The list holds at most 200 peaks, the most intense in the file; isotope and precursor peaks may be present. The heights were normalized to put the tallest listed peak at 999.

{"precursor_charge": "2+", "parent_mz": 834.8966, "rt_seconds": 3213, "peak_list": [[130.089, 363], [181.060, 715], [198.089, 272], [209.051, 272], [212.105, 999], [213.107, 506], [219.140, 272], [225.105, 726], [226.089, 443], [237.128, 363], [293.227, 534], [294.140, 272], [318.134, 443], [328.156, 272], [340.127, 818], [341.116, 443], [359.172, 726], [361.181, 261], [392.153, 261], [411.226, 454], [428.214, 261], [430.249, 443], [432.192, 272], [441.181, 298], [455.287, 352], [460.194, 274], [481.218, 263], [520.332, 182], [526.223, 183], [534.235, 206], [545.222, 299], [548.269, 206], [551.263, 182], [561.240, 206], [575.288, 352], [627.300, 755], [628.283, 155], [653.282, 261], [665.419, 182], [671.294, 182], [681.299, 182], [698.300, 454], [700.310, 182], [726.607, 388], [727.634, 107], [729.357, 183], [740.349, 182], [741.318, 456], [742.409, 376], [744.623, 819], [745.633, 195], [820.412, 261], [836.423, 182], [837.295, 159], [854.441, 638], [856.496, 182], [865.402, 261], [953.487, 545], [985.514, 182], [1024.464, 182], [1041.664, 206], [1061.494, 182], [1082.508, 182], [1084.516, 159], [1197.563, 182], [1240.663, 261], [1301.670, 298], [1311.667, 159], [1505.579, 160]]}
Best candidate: QNDPNFVLNTDTYK
Est. probability: 0.90
Other candidates: none
Mods: none
Intensity explained: 26%
Cleavages seen: 5 of 13
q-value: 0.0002
Source protein: 3-isopropylmalate dehydratase small subunit (leuD, Q8NQV7)
Position in protein: 48-61
Organism: Corynebacterium glutamicum
Measured neutral mass: 1667.779 Da
Order not fixed by the main ion series: Q1-D3, P4-F6, L8-N9, T10-D11, T12-K14
Assignments: 130.089: y1-NH3, 318.134: internal TDT, 340.127: b3-H2O, 341.116: b3-NH3, 359.172: internal PNF, 411.226: y3, 627.300: y5, 698.300: b6-H2O, 854.441: y7, 953.487: y8, 1197.563: y10-NH3, 1311.667: y11

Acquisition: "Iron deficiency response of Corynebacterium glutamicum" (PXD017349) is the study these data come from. The material is from Corynebacterium glutamicum ATCC 13032. Sample details: strain: ATCC 13032; genotype: wild type; material: cells; medium: glucose minimal medium; time: late exponential phase; treatment: regular iron; dose: 36 µM iron. Enzyme used for proteolysis: trypsin. Acquired on TripleTOF 6600.